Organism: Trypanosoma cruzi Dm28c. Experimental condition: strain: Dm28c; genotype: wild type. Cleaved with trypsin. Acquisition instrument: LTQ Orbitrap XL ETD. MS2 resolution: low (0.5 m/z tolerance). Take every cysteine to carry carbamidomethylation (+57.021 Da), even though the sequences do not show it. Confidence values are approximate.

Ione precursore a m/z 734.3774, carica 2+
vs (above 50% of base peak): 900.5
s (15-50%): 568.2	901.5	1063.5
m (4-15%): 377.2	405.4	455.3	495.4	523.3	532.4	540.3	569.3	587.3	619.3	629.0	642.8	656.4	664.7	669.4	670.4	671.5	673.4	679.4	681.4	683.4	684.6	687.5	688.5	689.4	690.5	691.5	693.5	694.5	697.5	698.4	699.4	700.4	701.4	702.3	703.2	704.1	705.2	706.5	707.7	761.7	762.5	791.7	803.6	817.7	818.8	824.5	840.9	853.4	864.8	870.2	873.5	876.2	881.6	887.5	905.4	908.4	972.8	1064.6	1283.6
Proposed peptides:
1. ALGYYPSELEIGR, probability 0.99
Mods: none | Chemical formula: C67H102N16O21 | Calculated mass: 1466.7405 Da | Precursor mass error: -0.2 ppm | Bonds covered: 4 of 12 | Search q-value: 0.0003 | Source protein: Cilia- and flagella-associated protein 251 (TCDM_03937, V5B2C6) | Location: 906-918 | Taxon: Trypanosoma cruzi | Observed mass: 1466.740 Da | Residues whose order the peaks leave open: A1-L2, G3-Y4, P6-E8, L9-R13
Labelled peaks:
377.2  a4
405.4  b4
532.4  y9²⁺
540.3  a5
568.2  b5
587.3  y5
698.4  y6-H2O
900.5  y8
901.5  y8 M+1
1063.5  y9
1064.6  y9 M+1
1283.6  y11